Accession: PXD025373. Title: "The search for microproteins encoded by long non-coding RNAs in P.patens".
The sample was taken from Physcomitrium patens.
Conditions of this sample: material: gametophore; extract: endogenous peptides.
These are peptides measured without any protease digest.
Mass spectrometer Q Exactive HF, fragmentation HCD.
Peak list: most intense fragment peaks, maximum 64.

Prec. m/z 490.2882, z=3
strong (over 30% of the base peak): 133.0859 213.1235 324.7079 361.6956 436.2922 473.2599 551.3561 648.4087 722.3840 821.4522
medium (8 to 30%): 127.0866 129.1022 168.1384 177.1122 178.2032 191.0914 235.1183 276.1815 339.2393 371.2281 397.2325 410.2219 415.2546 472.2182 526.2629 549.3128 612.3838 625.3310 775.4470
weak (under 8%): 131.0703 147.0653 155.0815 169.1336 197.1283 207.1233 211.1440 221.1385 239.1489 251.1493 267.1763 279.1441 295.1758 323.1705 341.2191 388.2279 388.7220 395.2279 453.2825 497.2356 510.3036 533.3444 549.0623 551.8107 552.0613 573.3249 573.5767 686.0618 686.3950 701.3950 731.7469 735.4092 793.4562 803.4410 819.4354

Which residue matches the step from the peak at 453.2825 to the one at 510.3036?
Difference 57.0211, in line with glycine (G) (residue mass 57.0215).

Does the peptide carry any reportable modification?
Modifications to report: none.

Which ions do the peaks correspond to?
213.1235: y2 +PP, 341.2191: y3 +K, 551.3561: y5 +PL, 276.1815: y5^2, 648.4087: y6 +P, 324.7079: y6^2, 197.1283: b2 +PV, 453.2825: b5 +KGA, 510.3036: b6 +G, 722.3840: b8 +PD, 361.6956: b8^2, 821.4522: b9 +V, 436.2922: y4-18, 295.1758: b7-18^2, 803.4410: b9-18, 169.1336: a2, 793.4562: a9, 127.0866: GP-28 internal, 155.0815: GP internal, 211.1440: PL internal, 339.2393: PLK internal, 533.3444: PPLKP internal

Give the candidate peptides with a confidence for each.
PVKGAGPDVPPLKPP
Posterior probability: 99%

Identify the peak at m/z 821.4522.
m/z 821.4522 is assigned as b9, that is, the first 9 residues (PVKGAGPDV), charge 1+.